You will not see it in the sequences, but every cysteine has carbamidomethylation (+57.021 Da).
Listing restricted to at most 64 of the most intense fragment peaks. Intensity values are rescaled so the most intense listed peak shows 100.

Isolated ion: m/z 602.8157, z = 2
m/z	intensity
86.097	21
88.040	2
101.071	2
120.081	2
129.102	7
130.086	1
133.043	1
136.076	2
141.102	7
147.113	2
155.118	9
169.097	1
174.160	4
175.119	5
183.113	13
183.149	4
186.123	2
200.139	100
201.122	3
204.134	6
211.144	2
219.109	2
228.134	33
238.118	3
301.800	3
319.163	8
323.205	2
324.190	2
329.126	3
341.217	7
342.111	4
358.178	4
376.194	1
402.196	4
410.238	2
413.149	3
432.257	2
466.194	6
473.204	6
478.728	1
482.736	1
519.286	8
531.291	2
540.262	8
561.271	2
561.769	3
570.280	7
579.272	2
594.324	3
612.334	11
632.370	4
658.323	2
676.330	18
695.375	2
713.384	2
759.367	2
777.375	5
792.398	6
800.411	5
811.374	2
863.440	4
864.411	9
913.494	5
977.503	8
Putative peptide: NILSTPIM[+15.9949]N[+0.9840]GK
Assignment confidence: almost certain, 99%
Mods: oxidation on M8 and deamidation on N9
Precursor error: -0.1 ppm
Matched intensity: 73%
Cleavages seen: 9 of 10
From protein: Rod cGMP-specific 3',5'-cyclic phosphodiesterase subunit beta (Pde6b, P23440)
Residues: 174-184
Protein's organism: Mus musculus
Observed mass: 1203.617 Da
Fragment assignments:
m/z 147.113: y1
m/z 204.134: y2
m/z 319.163: y3
m/z 466.194: y4
m/z 579.272: y5
m/z 676.330: y6
m/z 777.375: y7
m/z 864.411: y8
m/z 977.503: y9
m/z 228.134: b2
m/z 341.217: b3
m/z 129.102: y1-H2O
m/z 130.086: y1-NH3
m/z 186.123: y2-H2O
m/z 402.196: y4-CH4SO
m/z 612.334: y6-CH4SO
m/z 713.384: y7-CH4SO
m/z 759.367: y7-H2O
m/z 800.411: y8-CH4SO
m/z 913.494: y9-CH4SO
m/z 323.205: b3-H2O
m/z 324.190: b3-NH3
m/z 410.238: b4-H2O
m/z 200.139: a2
m/z 183.113: int. LS-H2O
m/z 183.149: int. PI-CO
m/z 201.122: int. LS
m/z 211.144: int. PI
m/z 358.178: int. PIM[+15.9949]
m/z 473.204: int. PIM[+15.9949]N[+0.9840]
m/z 86.097: immonium L/I

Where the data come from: The study's record names Bos taurus and Mus musculus. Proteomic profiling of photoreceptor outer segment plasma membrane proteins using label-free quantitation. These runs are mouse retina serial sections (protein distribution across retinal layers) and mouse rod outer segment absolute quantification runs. Sample conditions: material: retina serial section; section number: 1. Peptides were produced with trypsin as the protease. The peptide ions were fragmented by HCD; the mass spectrometer was Q Exactive HF.